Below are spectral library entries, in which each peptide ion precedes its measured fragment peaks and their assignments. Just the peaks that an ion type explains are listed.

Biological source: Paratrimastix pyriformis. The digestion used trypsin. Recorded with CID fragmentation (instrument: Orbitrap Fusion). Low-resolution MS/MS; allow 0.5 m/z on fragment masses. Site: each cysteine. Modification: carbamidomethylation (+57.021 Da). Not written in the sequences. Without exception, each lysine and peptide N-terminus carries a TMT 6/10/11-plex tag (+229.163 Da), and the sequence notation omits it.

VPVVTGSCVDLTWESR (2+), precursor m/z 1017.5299
1) 301.38, Intensität 64 a1+
2) 329.25, Intensität 223 b1+
3) 577.39, Intensität 25 y4+
4) 725.50, Intensität 58 b5+
5) 791.42, Intensität 318 y6+
6) 792.24, Intensität 40 y6+ 13C
7) 906.44, Intensität 40 y7+
8) 1005.52, Intensität 23 y8+
9) 1008.67, Intensität 60 precursor-H2O++
10) 1243.78, Intensität 283 b10+
11) 1244.91, Intensität 29 b10+ 13C
12) 1252.61, Intensität 33 y10+
13) 1309.81, Intensität 109 y11+
14) 1310.72, Intensität 24 y11+ 13C
15) 1356.85, Intensität 67 b11+
16) 1410.73, Intensität 154 y12+
17) 1411.70, Intensität 37 y12+ 13C
18) 1457.92, Intensität 39 b12+
19) 1509.82, Intensität 74 y13+
20) 1510.69, Intensität 17 y13+ 13C
21) 1705.95, Intensität 1000 y15+
22) 1706.91, Intensität 91 y15+ 13C
23) 1773.07, Intensität 78 b14+
24) 1774.25, Intensität 27 b14+ 13C
Reliability: confident, 99%

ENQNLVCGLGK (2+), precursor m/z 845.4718
1) 331.27, Intensität 52 a1+
2) 359.27, Intensität 97 b1+
3) 376.27, Intensität 84 y1+
4) 433.30, Intensität 266 y2+
5) 445.26, Intensität 21 a2+
6) 473.22, Intensität 84 b2+
7) 546.32, Intensität 52 y3+
8) 573.23, Intensität 48 a3+
9) 601.36, Intensität 110 b3+
10) 603.31, Intensität 238 y4+
11) 715.32, Intensität 243 b4+
12) 716.47, Intensität 38 b4+ 13C
13) 746.34, Intensität 59 y5-NH3+
14) 763.44, Intensität 562 y5+
15) 764.61, Intensität 37 y5+ 13C
16) 800.46, Intensität 119 a5+
17) 828.40, Intensität 450 b5+
18) 836.94, Intensität 1000 precursor-H2O++
19) 862.61, Intensität 281 y6+
20) 899.61, Intensität 44 a6+
21) 910.43, Intensität 30 b6-NH3+
22) 927.62, Intensität 439 b6+
23) 975.70, Intensität 152 y7+
24) 1059.66, Intensität 33 a7+
25) 1072.69, Intensität 22 y8-NH3+
26) 1087.74, Intensität 166 b7+
27) 1089.67, Intensität 177 y8+
28) 1090.65, Intensität 27 y8+ 13C
29) 1144.74, Intensität 95 b8+
30) 1200.85, Intensität 27 y9-NH3+
31) 1217.86, Intensität 61 y9+
32) 1229.80, Intensität 44 a9+
33) 1257.81, Intensität 180 b9+
34) 1258.67, Intensität 29 b9+ 13C
35) 1331.86, Intensität 179 y10+
36) 1332.85, Intensität 80 y10+ 13C
Reliability: confident, 99%

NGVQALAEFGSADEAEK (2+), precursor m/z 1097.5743
1) 344.26, Intensität 119 b1+
2) 376.14, Intensität 168 y1+
3) 401.33, Intensität 93 b2+
4) 472.40, Intensität 147 a3+
5) 500.40, Intensität 352 b3+
6) 505.23, Intensität 85 y2+
7) 576.44, Intensität 362 y3+
8) 628.20, Intensität 441 b4+
9) 629.09, Intensität 106 b4+ 13C
10) 699.39, Intensität 833 b5+
11) 705.45, Intensität 638 y4+
12) 812.51, Intensität 690 b6+
13) 813.36, Intensität 101 b6+ 13C
14) 820.44, Intensität 255 y5+
15) 883.57, Intensität 433 b7+
16) 884.46, Intensität 107 b7+ 13C
17) 978.39, Intensität 219 y7+
18) 1012.57, Intensität 1000 b8+
19) 1013.69, Intensität 176 b8+ 13C
20) 1035.73, Intensität 790 y8+
21) 1088.53, Intensität 215 precursor-H2O++
22) 1131.60, Intensität 71 a9+
23) 1159.68, Intensität 461 b9+
24) 1182.63, Intensität 801 y9+
25) 1183.61, Intensität 168 y9+ 13C
26) 1216.66, Intensität 117 b10+
27) 1311.85, Intensität 352 y10+
28) 1313.03, Intensität 183 y10+ 13C
29) 1382.92, Intensität 873 y11+
30) 1383.74, Intensität 111 y11+ 13C
31) 1472.77, Intensität 107 b13-NH3+
32) 1489.83, Intensität 356 b13+
33) 1490.75, Intensität 203 b13+ 13C
34) 1495.95, Intensität 555 y12+
35) 1566.91, Intensität 273 y13+
36) 1618.93, Intensität 234 b14+
37) 1676.95, Intensität 116 y14-H2O+
38) 1818.93, Intensität 188 b16+
Reliability: confident, 99%